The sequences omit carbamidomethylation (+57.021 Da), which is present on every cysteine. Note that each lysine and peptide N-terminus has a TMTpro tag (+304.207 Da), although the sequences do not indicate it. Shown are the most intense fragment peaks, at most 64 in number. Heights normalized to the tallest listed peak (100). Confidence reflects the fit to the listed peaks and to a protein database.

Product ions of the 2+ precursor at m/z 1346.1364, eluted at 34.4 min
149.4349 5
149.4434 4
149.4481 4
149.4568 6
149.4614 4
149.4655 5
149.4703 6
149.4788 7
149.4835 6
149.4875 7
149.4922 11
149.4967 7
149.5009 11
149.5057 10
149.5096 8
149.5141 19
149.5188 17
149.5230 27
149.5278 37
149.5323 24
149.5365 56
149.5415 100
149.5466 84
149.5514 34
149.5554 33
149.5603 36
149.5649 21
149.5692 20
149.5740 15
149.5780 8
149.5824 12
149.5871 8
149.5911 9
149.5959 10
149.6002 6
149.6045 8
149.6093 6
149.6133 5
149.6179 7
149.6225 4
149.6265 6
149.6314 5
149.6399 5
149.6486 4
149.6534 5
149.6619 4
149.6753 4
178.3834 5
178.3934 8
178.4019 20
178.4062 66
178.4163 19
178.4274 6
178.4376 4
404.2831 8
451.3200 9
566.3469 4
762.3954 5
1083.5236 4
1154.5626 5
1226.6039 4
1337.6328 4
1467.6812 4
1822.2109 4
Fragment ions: 451.32 is y1 +K, 566.35 is y2 +D, 1083.52 is y6, 1154.56 is y7 +A, 404.28 is b1 +V, 762.40 is b5, 1467.68 is y10-NH3, 1337.63 is prec-NH3++
Suggested sequence: VAGDDEQSTQMAASWEDDK
Confidence: toss-up
Alternatives: none

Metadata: Species: Homo sapiens. Conditions of this sample: strain: HCT116; material: cell lysate; extract: soluble fraction after 48-58 °C heat gradient; multiplexed treatments: water control, O-acetyl-ADP-ribose, ADP-ribose, nicotinamide, NAD, AMP (1 mM each). Digest: trypsin. Note that the data were acquired on Orbitrap Fusion Lumos with HCD fragmentation.